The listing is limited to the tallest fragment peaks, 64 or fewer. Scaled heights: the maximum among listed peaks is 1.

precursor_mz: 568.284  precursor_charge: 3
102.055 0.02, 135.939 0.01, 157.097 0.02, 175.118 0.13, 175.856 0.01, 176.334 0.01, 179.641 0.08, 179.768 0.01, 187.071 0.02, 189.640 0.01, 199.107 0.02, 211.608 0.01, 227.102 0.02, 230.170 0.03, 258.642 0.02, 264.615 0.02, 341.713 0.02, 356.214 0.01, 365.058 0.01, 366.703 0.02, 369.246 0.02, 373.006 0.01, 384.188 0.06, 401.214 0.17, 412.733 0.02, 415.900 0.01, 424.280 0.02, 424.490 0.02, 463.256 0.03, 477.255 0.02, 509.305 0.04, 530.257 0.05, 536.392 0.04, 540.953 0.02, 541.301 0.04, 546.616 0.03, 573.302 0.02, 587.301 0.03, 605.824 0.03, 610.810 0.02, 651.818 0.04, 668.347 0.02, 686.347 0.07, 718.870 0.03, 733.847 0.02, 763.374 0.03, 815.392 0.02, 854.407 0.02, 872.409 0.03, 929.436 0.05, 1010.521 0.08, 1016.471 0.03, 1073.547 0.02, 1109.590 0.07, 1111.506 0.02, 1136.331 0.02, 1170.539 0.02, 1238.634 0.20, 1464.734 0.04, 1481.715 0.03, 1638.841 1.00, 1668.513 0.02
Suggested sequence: [TMT6plex]-RM[Oxidation]GPSGGEGVEPER - confident, 98%
PTMs: a TMT 6/10/11-plex tag on the N-terminus and oxidation on M2
Elemental formula: C66[13C]4H116N21[15N]O25S
Backbone bonds with an ion: 9 of 13
Species: Canis lupus
Cleavage: one end was not made by the enzyme
Order taken from the database: R1-M2, G3-P4, G9-V10, P12-E13
What each peak is:
1238.634	b11-CH4SO
401.214	y3
175.118	y1
1010.521	b9-CH4SO
686.347	y6
1109.590	b10-CH4SO
384.188	y3-NH3
929.436	y9
530.257	y4
1464.734	b13-CH4SO
651.818	b11++
587.301	b10++
230.170	intact tag
872.409	y8
1016.471	y10
573.302	b3-NH3
815.392	y7
1170.539	y12
258.642	b2-NH3++
854.407	y8-H2O
102.055	imm. E
668.347	y6-H2O

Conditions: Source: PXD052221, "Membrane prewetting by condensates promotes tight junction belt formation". Sample: Canis lupus familiaris. Recorded for this sample: strain: MDCK-II. Cleavage enzyme: trypsin. These spectra were measured on Orbitrap Fusion Lumos.